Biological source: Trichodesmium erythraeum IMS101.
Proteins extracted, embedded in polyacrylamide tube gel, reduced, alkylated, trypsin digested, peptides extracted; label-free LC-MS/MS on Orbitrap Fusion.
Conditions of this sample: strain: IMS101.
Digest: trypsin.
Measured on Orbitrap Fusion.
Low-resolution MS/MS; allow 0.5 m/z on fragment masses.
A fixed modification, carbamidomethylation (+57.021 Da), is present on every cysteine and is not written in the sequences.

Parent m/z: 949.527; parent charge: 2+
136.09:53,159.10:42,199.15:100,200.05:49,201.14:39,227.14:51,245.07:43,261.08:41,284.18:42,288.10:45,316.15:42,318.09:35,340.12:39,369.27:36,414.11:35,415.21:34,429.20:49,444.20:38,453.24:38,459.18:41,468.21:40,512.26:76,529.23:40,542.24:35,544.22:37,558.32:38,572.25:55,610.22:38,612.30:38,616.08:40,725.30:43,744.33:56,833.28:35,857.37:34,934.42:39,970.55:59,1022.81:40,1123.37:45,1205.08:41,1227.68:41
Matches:
1. IIAEDIEGEALATLVVNK [almost certain]
Theoretical neutral mass: 1897.0408 Da; Matched intensity: 26%; Bonds covered: 8 of 17; Protein match: Chaperonin GroEL 1 (groEL1, Q119S1); Residues: 247-264; Neutral mass: 1897.039 Da; Termini: one end was not made by the enzyme; Residues the ladder does not order: A3-D5, I6-G8, E9-A10, A12-T13, N17-K18
Annotated peaks: a2 at 199.15 | y7 at 744.33 | y5 at 572.25 | b2 at 227.14 | y2 at 261.08 | y4 at 459.18 | y10^2+ at 529.23 | b5 at 542.24 | y8 at 857.37